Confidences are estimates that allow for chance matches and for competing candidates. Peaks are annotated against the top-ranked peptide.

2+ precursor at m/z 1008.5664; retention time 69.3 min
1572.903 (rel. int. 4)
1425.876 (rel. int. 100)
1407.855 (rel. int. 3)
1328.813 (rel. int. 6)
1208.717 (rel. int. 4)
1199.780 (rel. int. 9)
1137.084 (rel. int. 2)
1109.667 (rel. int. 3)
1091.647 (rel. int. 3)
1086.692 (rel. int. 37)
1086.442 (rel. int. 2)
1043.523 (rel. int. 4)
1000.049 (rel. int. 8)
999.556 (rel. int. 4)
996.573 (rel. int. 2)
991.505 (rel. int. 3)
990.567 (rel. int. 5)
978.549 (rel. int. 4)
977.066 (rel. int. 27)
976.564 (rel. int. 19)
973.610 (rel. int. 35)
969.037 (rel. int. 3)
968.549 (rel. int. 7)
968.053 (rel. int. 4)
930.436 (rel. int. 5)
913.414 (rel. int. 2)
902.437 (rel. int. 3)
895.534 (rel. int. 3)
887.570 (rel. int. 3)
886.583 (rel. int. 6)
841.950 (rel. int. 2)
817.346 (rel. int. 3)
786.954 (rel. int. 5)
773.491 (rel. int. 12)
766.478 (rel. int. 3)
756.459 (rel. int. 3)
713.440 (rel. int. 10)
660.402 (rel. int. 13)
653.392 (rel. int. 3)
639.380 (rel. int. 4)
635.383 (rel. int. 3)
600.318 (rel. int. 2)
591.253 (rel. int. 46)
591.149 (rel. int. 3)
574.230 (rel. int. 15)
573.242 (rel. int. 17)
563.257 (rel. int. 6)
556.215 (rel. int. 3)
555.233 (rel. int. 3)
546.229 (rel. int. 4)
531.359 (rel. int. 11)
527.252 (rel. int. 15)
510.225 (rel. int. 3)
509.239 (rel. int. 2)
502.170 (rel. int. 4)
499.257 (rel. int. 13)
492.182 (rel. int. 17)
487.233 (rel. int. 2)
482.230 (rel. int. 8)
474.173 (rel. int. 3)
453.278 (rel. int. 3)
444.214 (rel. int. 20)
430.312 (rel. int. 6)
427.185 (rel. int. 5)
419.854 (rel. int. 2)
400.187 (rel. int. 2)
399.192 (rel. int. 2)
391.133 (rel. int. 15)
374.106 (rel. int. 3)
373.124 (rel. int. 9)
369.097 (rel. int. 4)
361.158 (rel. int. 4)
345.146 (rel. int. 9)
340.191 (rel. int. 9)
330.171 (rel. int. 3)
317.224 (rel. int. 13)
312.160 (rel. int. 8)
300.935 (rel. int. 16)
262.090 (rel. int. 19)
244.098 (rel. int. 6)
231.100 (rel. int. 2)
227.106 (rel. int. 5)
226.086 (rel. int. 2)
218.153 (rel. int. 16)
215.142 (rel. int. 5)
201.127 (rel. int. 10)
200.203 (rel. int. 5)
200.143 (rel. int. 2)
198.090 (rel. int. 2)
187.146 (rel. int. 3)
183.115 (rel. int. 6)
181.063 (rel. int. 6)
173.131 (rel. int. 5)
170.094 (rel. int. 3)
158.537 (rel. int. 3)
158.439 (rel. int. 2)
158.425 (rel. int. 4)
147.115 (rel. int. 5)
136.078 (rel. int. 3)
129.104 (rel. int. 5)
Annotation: 147.115 (y1), 218.153 (y2), 317.224 (y3), 430.312 (y4), 531.359 (y5), 660.402 (y6), 773.491 (y7), 886.583 (y8), 973.610 (y9), 1086.692 (y10), 1199.780 (y11), 1328.813 (y12), 1425.876 (y13), 713.440 (y13 2+), 1572.903 (y14), 786.954 (y14 2+), 201.127 (b2), 330.171 (b3), 444.214 (b4), 591.253 (b5), 817.346 (b7), 930.436 (b8), 1043.523 (b9), 129.104 (y1-H2O), 200.143 (y2-H2O), 756.459 (y7-NH3), 1407.855 (y13-H2O), 183.115 (b2-H2O), 312.160 (b3-H2O), 427.185 (b4-NH3), 527.252 (b5-CH4SO), 573.242 (b5-H2O), 574.230 (b5-NH3), 913.414 (b8-NH3), 173.131 (a2), 563.257 (a5), 902.437 (a8), 976.564 (precursor-CH4SO 2+), 999.556 (precursor-H2O 2+), 1000.049 (precursor-NH3 2+), 187.146 (int TL-CO), 215.142 (int TL), 226.086 (int EN-H2O), 227.106 (int PE), 231.100 (int TE), 244.098 (int EN), 262.090 (int NM(ox)), 340.191 (int PEI), 345.146 (int TEN), 373.124 (int ENM(ox)-H2O), 391.133 (int ENM(ox)), 453.278 (int PEII), 487.233 (int M(ox)PEI), 492.182 (int TENM(ox)), 653.392 (int PEIISL), 977.066 (precursor-CH4SO 2+ M+1)
Call: VTENM(ox)PEIISLIETLVAK (confidence 99%)
Modified residues: oxidation on M5; Calculated monoisotopic mass: 2015.0860 Da; Bond coverage: 16 of 17; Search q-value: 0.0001; From protein: Cysteine--tRNA ligase (cysS, A0A1D2LV38); Residues: 115-132; Neutral mass: 2015.118 Da

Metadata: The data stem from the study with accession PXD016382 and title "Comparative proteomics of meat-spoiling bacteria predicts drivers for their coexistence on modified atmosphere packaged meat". Sample conditions: material: bacterial cells; medium: meat simulation medium; time: exponential growth phase. The sample was digested using trypsin. Data were collected with HCD fragmentation on Q Exactive HF-X.